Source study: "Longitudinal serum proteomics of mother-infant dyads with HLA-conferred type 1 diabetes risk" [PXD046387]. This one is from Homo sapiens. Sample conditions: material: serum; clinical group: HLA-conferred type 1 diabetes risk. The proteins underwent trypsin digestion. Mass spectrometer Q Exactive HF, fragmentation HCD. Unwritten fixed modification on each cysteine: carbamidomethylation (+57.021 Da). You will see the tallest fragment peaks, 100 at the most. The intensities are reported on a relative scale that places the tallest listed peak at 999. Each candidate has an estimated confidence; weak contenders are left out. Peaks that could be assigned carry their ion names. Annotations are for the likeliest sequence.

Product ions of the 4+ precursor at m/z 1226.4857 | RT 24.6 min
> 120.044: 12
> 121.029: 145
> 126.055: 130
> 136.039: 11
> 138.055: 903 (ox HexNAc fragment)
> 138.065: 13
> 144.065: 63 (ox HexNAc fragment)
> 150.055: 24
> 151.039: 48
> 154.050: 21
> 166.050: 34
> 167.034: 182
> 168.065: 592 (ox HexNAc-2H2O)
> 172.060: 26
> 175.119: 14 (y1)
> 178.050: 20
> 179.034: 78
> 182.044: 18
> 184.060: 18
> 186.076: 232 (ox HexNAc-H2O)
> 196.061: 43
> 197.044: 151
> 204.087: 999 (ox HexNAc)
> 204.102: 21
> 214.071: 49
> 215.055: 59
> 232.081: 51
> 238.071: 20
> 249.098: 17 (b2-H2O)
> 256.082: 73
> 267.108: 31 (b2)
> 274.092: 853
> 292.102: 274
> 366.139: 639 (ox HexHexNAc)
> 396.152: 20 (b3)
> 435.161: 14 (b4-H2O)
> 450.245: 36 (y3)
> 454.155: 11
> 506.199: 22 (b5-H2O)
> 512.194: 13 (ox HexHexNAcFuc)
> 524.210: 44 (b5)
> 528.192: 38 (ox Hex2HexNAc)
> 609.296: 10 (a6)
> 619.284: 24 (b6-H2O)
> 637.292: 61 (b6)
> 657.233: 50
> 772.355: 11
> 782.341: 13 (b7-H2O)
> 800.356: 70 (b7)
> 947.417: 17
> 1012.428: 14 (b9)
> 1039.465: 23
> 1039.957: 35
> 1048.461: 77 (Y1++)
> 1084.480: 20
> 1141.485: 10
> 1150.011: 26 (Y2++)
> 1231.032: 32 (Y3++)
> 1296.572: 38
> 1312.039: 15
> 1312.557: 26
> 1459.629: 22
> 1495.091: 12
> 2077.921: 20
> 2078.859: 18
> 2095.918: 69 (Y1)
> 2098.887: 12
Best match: EHEGAIYPDNTTDFQR, glycosylated (about 3010 Da of glycan, composition uncertain) [90%]
Observed mass: 4901.914 Da